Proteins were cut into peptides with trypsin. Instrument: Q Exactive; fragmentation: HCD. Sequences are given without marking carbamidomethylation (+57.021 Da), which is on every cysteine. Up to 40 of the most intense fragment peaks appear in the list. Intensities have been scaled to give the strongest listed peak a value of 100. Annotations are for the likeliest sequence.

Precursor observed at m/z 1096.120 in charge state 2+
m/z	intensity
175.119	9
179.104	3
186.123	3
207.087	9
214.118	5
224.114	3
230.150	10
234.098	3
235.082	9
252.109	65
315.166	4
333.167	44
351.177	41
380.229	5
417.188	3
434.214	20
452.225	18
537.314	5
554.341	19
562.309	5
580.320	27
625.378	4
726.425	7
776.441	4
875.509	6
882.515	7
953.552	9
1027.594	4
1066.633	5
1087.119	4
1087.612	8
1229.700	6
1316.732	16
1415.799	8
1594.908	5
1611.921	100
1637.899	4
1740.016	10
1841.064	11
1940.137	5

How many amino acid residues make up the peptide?
A total of 21 residues.

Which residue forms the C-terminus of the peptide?
The residue is arginine (R).

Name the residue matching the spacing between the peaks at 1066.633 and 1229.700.
The interval measures 163.067 and matches tyrosine (Y), residue mass 163.063.

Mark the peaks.
y_16 (1611.921) | b_2 (252.109) | b_3-18 (333.167) | b_3 (351.177) | b_5 (580.320) | b_4-18 (434.214) | y_5 (554.341) | b_4 (452.225) | y_13 (1316.732) | y_18 (1841.064) | y_17 (1740.016) | internal TK (230.150) | b_2-17 (235.082) | y_10 (953.552) | y_1 (175.119) | y_14 (1415.799) | p-17(2+) (1087.612) | y_9 (882.515) | y_7 (726.425) | b_8 (875.509) | y_12 (1229.700) | y_5-17 (537.314) | y_19 (1940.137) | y_16-17 (1594.908) | internal PPGK (380.229) | internal NV (214.118) | y_11 (1066.633) | b_5-18 (562.309) | y_6 (625.378) | b_16 (1637.899) | internal NVT (315.166) | p-18(2+) (1087.119) | y_20(2+) (1027.594) | b_7 (776.441) | internal GK (186.123) | b_2-18 (234.098) | a_2 (224.114)

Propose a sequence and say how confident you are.
HNVTKPVVSYIAGVTAPPGKR
Reliability: 99%
Runners-up: n/a

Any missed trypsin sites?
1 in total, after K20.